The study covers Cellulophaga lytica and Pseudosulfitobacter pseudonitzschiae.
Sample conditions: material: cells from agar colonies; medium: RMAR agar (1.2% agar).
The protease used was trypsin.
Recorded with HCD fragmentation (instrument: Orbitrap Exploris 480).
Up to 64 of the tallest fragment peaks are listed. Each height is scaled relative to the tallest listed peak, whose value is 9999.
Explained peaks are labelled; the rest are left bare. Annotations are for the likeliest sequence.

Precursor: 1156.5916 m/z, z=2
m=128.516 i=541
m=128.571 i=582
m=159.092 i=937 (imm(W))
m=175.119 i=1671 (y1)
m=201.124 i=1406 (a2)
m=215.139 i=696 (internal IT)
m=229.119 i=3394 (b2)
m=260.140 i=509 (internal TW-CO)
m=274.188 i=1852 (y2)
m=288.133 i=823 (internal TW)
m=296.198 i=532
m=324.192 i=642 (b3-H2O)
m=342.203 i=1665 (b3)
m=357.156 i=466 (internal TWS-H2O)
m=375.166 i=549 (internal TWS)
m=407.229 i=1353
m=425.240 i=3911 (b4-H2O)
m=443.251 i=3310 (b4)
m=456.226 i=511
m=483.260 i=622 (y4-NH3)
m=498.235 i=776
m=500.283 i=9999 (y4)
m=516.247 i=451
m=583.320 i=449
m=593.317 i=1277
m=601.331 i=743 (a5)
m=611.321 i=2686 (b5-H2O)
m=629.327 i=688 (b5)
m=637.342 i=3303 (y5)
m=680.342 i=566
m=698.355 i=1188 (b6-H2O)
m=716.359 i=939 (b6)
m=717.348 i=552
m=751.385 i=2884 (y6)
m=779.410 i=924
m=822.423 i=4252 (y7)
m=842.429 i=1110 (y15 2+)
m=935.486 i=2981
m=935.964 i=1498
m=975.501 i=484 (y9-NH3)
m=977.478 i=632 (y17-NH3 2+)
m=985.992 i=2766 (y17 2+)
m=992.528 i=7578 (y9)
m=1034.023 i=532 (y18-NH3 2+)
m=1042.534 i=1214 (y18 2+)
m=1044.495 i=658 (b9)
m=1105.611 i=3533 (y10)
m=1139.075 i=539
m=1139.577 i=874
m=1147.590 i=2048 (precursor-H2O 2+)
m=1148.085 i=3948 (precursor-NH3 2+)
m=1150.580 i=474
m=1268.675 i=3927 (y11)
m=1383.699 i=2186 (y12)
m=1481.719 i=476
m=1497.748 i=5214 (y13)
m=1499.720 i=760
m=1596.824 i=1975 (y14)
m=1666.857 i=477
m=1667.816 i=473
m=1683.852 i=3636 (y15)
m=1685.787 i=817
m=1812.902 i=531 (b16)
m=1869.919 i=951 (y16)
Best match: EVITWSVNDYLGLANHPEVR
ID confidence: firm, 99%
Other possibilities: none
Formula: C104H158N28O32; Calculated monoisotopic mass: 2311.1597 Da; Precursor mass error: +3.9 ppm; Intensity explained: 84%; Cleavages seen: 16 of 19; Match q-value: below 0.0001; Protein: 8-amino-7-oxononanoate synthase (Celly_2722, F0RAH6); Location: 45-64; Protein's organism: Cellulophaga lytica; Neutral mass: 2311.169 Da; Order not fixed by the main ion series: E1-V2, G12-L13, P17-E18